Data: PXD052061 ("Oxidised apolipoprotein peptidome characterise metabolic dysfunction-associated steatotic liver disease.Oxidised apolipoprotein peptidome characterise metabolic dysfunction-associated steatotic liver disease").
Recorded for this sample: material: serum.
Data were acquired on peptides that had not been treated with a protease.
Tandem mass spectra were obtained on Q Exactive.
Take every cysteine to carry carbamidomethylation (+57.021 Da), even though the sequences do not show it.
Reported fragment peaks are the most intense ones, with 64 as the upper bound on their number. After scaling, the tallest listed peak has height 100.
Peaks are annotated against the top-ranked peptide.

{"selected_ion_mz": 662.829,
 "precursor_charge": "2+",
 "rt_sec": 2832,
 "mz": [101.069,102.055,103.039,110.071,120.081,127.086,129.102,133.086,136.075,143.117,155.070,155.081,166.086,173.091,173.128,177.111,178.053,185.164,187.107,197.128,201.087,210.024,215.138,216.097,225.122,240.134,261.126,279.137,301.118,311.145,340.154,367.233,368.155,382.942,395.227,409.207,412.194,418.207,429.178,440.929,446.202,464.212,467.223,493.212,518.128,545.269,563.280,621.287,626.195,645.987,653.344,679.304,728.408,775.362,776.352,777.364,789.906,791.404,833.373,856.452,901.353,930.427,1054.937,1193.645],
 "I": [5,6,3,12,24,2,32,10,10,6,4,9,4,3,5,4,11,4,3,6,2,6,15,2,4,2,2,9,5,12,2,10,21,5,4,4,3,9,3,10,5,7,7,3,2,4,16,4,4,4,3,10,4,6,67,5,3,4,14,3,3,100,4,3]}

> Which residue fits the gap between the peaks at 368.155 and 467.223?
It works out to 99.068, which fits valine (V) (residue mass 99.068).

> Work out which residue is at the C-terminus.
Histidine [H].

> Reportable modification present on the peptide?
Yes, it carries cyclisation to pyroglutamate on the N-terminus.

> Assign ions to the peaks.
  368.155 y3 +PDH
  467.223 y4 +V
  679.304 y6 +PD
  340.154 y6++
  776.352 y7 +P
  833.373 y8 +G
  930.427 y9 +P
  225.122 b2 +[-17.0265]-QL
  395.227 b4 +GL
  197.128 a2
  367.233 a4
  127.086 PG-CO internal
  155.081 PG internal
  409.207 PPDV internal
  464.212 PGPPD internal
  563.280 PGPPDV internal
  621.287 PPDVPD internal
  101.069 imm(Q)
  110.071 imm(H)

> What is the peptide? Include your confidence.
[-17.0265]-QLGLPGPPDVPDH [confident]

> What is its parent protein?
Inter-alpha-trypsin inhibitor heavy chain H4 (ITIH4, Q14624), residues 669 to 681.

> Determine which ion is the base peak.
The peak at m/z 930.427 belongs to y9, i.e. the last 9 residues (PGPPDVPDH), charge 1+.